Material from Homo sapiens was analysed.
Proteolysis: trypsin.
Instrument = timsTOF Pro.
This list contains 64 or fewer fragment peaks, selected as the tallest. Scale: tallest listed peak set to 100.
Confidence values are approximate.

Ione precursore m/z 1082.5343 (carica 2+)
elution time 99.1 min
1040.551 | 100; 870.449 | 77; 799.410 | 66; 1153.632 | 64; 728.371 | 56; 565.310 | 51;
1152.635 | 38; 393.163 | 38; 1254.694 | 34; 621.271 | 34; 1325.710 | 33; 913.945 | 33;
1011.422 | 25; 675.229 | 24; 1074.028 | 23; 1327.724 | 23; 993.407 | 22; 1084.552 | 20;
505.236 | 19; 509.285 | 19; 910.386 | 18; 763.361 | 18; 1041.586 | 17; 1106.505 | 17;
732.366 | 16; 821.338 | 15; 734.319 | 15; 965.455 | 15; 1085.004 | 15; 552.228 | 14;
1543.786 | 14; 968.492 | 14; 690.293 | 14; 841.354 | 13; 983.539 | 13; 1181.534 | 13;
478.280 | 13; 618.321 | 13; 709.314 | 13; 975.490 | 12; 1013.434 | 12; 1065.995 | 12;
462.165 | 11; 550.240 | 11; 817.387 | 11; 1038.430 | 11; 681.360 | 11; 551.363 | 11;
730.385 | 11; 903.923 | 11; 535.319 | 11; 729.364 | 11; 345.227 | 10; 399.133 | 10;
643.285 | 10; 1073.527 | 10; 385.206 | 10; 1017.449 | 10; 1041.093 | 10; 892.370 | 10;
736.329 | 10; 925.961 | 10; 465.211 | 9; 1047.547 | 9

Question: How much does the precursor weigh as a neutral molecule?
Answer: 2163.054 Da, the result of (m/z minus 1.00728) times 2.

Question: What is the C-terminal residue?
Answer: The residue is arginine (R).

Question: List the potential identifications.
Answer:
- AC(+71.04)FLDSMATLGLAAYGYGIR 0.99

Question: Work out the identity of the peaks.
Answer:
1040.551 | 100 y10; 870.449 | 77 y8; 799.410 | 66 y7; 1153.632 | 64 y11; 728.371 | 56 y6; 565.310 | 51 y5;
1152.635 | 38 ?; 393.163 | 38 b3; 1254.694 | 34 y12; 621.271 | 34 b5; 1325.710 | 33 y13; 913.945 | 33 ?;
1011.422 | 25 b9; 675.229 | 24 ?; 1074.028 | 23 precursor-NH3^2; 1327.724 | 23 ?; 993.407 | 22 b9-H2O; 1084.552 | 20 ?;
505.236 | 19 ?; 509.285 | 19 ?; 910.386 | 18 b8; 763.361 | 18 ?; 1041.586 | 17 ?; 1106.505 | 17 b10-H2O;
732.366 | 16 ?; 821.338 | 15 b7-H2O; 734.319 | 15 ?; 965.455 | 15 ?; 1085.004 | 15 ?; 552.228 | 14 ?;
1543.786 | 14 y15; 968.492 | 14 ?; 690.293 | 14 b6-H2O; 841.354 | 13 ?; 983.539 | 13 y9; 1181.534 | 13 b11;
478.280 | 13 ?; 618.321 | 13 ?; 709.314 | 13 ?; 975.490 | 12 ?; 1013.434 | 12 ?; 1065.995 | 12 ?;
462.165 | 11 ?; 550.240 | 11 ?; 817.387 | 11 ?; 1038.430 | 11 ?; 681.360 | 11 ?; 551.363 | 11 ?;
730.385 | 11 ?; 903.923 | 11 ?; 535.319 | 11 ?; 729.364 | 11 ?; 345.227 | 10 y3; 399.133 | 10 ?;
643.285 | 10 ?; 1073.527 | 10 precursor-H2O^2; 385.206 | 10 ?; 1017.449 | 10 ?; 1041.093 | 10 ?; 892.370 | 10 b8-H2O;
736.329 | 10 ?; 925.961 | 10 ?; 465.211 | 9 ?; 1047.547 | 9 ?

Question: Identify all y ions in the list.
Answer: y3, y5, y6, y7, y8, y9, y10, y11, y12, y13 and y15.

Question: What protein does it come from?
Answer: Glycogen phosphorylase, brain form (PYGB, P11216), residues 142 to 161 (not unique: other genes encoding it, 3).

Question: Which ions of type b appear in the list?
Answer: b3, b5, b8, b9 and b11.

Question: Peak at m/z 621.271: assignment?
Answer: m/z 621.271 corresponds to b5, i.e. the first 5 residues (ACFLD), charge 1+.